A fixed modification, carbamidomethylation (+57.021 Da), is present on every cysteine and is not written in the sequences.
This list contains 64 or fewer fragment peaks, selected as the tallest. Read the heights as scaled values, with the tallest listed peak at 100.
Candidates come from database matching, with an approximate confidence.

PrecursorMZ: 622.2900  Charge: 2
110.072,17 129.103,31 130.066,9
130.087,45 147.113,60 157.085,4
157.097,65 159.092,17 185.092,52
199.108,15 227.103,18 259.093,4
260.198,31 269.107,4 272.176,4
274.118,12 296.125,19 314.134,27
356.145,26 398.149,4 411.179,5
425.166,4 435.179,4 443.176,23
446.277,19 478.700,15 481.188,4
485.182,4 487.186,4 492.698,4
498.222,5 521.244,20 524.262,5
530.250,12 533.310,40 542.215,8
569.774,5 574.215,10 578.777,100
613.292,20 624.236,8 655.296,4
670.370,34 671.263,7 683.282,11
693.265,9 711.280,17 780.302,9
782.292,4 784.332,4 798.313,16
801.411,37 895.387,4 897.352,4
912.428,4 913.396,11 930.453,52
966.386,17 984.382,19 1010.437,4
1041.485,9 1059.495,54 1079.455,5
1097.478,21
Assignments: 110.072 is imm(H); 129.103 is y1-H2O; 130.087 is y1-NH3; 147.113 is y1; 157.097 is a2; 159.092 is imm(W); 185.092 is b2; 199.108 is internal-PE-CO; 227.103 is internal-PE; 259.093 is internal-EE; 260.198 is y2; 269.107 is internal-MH; 274.118 is internal-SW; 296.125 is b3-H2O; 314.134 is b3; 356.145 is b6²⁺; 398.149 is internal-EMH; 411.179 is internal-HSW; 425.166 is b4-H2O; 443.176 is b4; 446.277 is y3; 485.182 is internal-EMHS; 487.186 is internal-PEEM; 492.698 is b8²⁺; 521.244 is y8-H2O²⁺; 524.262 is internal-HSWI; 530.250 is y8²⁺; 533.310 is y4; 569.774 is y9-H2O²⁺; 574.215 is b5; 578.777 is y9²⁺; 613.292 is precursor-H2O²⁺; 670.370 is y5; 683.282 is a6; 693.265 is b6-H2O; 711.280 is b6; 780.302 is b7-H2O; 798.313 is b7; 801.411 is y6; 930.453 is y7; 966.386 is b8-H2O; 984.382 is b8; 1041.485 is y8-H2O; 1059.495 is y8; 1079.455 is b9-H2O; 1097.478 is b9
Peptide: SPEEMHSWIK
Confidence: 99%
Elemental formula: C55H82N14O17S
Calculated monoisotopic mass: 1242.5703 Da
Precursor error: -3.9 ppm
Matched intensity: 90%
Species: Homo sapiens
Precursor neutral mass: 1242.565 Da
Residues the ladder does not order: none

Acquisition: The sample is from Homo sapiens. Fragmentation technique: HCD.